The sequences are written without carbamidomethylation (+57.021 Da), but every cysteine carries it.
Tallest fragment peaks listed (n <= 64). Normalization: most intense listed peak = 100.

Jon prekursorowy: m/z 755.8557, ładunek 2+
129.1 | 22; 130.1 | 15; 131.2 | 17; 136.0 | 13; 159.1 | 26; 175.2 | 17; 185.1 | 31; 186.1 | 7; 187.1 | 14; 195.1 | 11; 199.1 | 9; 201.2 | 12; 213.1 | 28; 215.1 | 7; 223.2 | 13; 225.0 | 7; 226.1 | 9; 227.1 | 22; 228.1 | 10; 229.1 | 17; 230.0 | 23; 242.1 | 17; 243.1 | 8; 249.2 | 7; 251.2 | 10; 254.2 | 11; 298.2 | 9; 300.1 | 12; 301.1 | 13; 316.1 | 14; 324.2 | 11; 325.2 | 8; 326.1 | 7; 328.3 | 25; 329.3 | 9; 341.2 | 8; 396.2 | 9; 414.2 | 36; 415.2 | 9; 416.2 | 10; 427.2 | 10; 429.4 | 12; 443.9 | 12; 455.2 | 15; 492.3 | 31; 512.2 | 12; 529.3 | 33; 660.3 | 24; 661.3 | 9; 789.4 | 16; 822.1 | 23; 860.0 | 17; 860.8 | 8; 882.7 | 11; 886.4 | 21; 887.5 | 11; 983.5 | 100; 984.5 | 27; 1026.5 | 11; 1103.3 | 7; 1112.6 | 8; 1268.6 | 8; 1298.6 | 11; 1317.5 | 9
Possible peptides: {"VLDAEPPEMPPCR": "99%"}
Elemental formula: C64H103N17O21S2
Calculated mass: 1509.6956 Da
Matched intensity: 45%
Bond coverage: 9 of 12
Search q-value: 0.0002
Precursor neutral mass: 1509.697 Da
Peak annotations:
mz,ion
175.2,y1
185.1,a2
195.1,b2-H2O
213.1,b2
328.3,b3
414.2,y3-H2O
443.9,y7++
492.3,y8++
529.3,y4
660.3,y5
661.3,y5 M+1
789.4,y6
886.4,y7
887.5,y7 M+1
983.5,y8
984.5,y8 M+1
1112.6,y9
1298.6,y11

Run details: The sample analysed here came from Rattus norvegicus. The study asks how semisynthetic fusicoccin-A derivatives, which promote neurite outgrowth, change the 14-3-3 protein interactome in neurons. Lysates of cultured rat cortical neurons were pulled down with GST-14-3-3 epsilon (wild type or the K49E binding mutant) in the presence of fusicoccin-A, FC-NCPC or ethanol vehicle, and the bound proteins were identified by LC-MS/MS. Sample details: material: cortical neuron lysate; time: 7 days in vitro; extract: GST-14-3-3 epsilon pull-down. The protease here was trypsin. Acquisition was done on Orbitrap Fusion. Expect fragment mass errors of up to 0.5 m/z.